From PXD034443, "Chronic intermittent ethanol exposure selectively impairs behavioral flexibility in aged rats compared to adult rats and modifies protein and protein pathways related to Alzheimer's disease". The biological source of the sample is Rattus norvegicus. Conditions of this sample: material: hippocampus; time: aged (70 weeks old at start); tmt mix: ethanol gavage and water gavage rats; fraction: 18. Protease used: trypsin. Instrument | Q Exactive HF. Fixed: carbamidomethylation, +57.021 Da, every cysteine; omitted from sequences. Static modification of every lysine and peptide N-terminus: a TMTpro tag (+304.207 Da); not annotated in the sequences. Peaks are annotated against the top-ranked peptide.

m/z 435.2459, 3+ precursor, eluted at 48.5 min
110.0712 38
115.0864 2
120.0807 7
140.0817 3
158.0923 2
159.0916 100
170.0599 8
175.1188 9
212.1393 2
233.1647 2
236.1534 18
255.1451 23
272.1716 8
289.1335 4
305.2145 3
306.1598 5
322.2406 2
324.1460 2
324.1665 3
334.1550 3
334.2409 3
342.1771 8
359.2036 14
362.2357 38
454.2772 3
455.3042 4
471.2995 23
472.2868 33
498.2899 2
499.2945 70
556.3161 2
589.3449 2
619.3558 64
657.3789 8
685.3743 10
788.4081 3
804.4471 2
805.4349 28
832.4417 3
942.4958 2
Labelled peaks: y1 +R at 175.1188, y2 +P at 272.1716, y3 +S at 359.2036, y4 +L at 472.2868, y5 +F at 619.3558, y6 +W at 805.4349, y7 +H at 942.4958, b1 +G at 362.2357, b2 +H at 499.2945, b3 +W at 685.3743, b4 +F at 832.4417, y1-NH3 at 158.0923, y2-NH3 at 255.1451, y3-NH3 at 342.1771, y4-H2O at 454.2772, y6-NH3 at 788.4081, a1 at 334.2409, a2 at 471.2995, a3 at 657.3789, a4 at 804.4471, internal WF-CO at 306.1598, internal HW at 324.1460, internal WF at 334.1550, imm(H) at 110.0712, imm(F) at 120.0807, imm(W) at 159.0916, tag ion at 305.2145
Rank 1: GHWFLSPR
Confidence in the match: 0.99
Other possibilities: none
Modified residues: only the fixed ones | Formula: C56[13C]7H91N15[15N]2O13 | Calculated mass: 1302.7158 Da | Share of listed intensity explained: 90% | Measured neutral mass: 1302.716 Da